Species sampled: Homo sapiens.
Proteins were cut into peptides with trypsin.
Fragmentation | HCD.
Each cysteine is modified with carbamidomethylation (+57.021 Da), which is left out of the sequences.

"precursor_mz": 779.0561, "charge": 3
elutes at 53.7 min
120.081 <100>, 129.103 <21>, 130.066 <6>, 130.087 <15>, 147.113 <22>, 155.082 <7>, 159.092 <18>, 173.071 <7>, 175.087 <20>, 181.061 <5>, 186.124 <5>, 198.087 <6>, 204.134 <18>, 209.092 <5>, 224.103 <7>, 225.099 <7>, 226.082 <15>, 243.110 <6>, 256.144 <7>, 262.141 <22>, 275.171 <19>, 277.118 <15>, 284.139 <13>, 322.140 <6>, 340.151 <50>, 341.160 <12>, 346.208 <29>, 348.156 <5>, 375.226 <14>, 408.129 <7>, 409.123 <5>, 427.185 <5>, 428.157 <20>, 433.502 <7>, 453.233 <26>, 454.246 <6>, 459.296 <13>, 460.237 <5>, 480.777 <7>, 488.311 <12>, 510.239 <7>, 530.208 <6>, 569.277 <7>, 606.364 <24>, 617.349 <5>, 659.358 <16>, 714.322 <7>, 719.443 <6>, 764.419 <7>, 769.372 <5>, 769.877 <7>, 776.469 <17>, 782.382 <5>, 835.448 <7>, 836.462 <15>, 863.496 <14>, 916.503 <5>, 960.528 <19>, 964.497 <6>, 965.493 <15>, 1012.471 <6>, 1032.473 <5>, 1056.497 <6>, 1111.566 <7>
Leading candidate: EPFPGWIDNFNGPSGLFIAAGK selected as M+1 (possible); EPFPGWIDNFN(+0.98)GPSGLFIAAGK (possible); EPFPGWIDN(+0.98)FNGPSGLFIAAGK (unlikely)
Protein: Fatty acyl-CoA reductase 1 (FAR1, Q8WVX9)
Organism: Homo sapiens
Fragment annotation, assuming the first:
imm. F	120.08
y(4)	346.21
y(6)	606.36
y(1)	147.11
y(1)-H2O	129.10
y(3)	275.17
y(2)	204.13
imm. W	159.09
y(8)	776.47
y(1)-NH3	130.09
y(9)	863.50
y(5)	459.30
int. PGW	341.16
y(10)++	480.78
b(5)-H2O	510.24
b(6)	714.32
int. PGWI	454.25
y(7)	719.44
b(9)	1056.50
b(2)-H2O	209.09
y(2)-H2O	186.12